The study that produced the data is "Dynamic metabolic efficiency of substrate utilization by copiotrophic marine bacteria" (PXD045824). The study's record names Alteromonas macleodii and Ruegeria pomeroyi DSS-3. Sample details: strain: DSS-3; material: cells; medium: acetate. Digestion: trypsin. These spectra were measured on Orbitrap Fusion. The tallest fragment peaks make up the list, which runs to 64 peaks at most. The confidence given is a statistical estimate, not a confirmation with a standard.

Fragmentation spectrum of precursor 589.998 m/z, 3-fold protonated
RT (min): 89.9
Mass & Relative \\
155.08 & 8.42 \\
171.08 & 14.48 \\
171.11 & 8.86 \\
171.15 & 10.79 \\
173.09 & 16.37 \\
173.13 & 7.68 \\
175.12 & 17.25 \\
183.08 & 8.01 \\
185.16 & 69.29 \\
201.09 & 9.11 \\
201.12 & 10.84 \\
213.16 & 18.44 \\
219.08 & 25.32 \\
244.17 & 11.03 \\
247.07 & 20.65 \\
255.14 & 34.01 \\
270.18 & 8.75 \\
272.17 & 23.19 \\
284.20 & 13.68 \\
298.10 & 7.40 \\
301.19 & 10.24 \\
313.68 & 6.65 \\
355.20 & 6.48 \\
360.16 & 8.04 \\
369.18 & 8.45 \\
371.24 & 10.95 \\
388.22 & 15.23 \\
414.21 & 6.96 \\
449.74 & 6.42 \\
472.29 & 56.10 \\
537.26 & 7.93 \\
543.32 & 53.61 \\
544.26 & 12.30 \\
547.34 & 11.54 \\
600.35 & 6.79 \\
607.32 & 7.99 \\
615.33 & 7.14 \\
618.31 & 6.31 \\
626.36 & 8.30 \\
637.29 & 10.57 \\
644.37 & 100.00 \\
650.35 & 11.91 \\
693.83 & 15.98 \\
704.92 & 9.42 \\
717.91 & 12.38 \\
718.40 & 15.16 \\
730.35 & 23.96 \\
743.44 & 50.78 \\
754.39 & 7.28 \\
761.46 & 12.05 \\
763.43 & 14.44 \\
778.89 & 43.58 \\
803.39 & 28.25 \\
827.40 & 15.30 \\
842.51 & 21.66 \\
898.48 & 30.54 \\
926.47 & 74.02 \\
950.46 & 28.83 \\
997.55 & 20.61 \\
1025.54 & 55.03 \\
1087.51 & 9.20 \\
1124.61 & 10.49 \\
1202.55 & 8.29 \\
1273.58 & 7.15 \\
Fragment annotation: {"y(1) +R": 175.12, "y(2) +P": 272.17, "y(3) +V": 371.24, "y(4) +T": 472.29, "y(5) +A": 543.32, "y(6) +T": 644.37, "y(7) +V": 743.44, "y(8) +V": 842.51, "y(13)(2+)": 704.92, "y(14)(2+) +I": 761.46, "b(2) +DM": 247.07, "b(3) +I": 360.16, "b(5) +VR": 615.33, "b(6) +D": 730.35, "b(7) +P": 827.40, "b(7)(2+)": 414.21, "b(8) +V": 926.47, "b(9) +V": 1025.54, "b(10) +V": 1124.61, "y(2)-NH3": 255.14, "y(6)-H2O": 626.36, "y(6)-H2O(2+)": 313.68, "a(2)": 219.08, "a(8)": 898.48, "a(9)": 997.55, "internal-TA-H2O": 155.08, "internal-TA": 173.09, "internal-VT-CO": 173.13, "internal-IV-CO": 185.16, "internal-VT": 201.12, "internal-IV": 213.16}
Suggested sequence: DMIVRDPVVVTATVPR
Conf.: 0.99
Mods: none; Monoisotopic mass: 1766.9713 Da; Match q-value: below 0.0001; From protein: PAN domain protein (SPO0133, Q5LWT4); Residues: 1202-1217